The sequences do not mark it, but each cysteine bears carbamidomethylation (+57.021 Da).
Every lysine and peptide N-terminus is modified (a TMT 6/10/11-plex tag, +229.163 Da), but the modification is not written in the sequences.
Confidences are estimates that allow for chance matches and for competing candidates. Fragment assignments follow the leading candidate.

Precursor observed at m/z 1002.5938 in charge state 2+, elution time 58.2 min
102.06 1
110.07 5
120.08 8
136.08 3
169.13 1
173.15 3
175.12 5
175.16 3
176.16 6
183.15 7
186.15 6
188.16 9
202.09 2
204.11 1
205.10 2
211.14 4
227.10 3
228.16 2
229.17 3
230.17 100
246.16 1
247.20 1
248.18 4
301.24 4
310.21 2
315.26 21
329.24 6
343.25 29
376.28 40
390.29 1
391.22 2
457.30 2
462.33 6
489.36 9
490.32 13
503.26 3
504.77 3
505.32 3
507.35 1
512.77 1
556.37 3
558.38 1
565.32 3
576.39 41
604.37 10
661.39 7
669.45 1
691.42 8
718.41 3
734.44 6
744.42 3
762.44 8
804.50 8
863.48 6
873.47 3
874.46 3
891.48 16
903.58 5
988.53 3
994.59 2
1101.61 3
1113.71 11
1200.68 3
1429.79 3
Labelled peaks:
- whole tag, 230.17
- y3, 576.39
- y1, 376.28
- b1, 343.25
- a1, 315.26
- b6, 891.48
- b2, 490.32
- y8, 1113.71
- b3, 604.37
- y2, 489.36
- b5, 762.44
- imm(F), 120.08
- y4, 691.42
- y5, 804.50
- b4, 661.39
- internal-PI-CO, 183.15
- a5, 734.44
- a6, 863.48
- a2, 462.33
- internal-PI, 211.14
- b6-H2O, 873.47
- b8, 1101.61
- b9, 1200.68
- b7, 988.53
- b5-H2O, 744.42
- internal-EP, 227.10
- internal-PIV, 310.21
- imm(E), 102.06
- y3-H2O, 558.38
Putative peptide: LFNGTEPIVLDSLK, 0.99
PTMs: only the fixed ones
Calculated mass: 2003.1709 Da
Organism: Mus musculus
Precursor neutral mass: 2003.173 Da

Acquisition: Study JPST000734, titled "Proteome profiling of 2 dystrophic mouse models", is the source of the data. Species: Mus musculus. The protein sample was treated with trypsin for digestion. Setup: Q Exactive, HCD.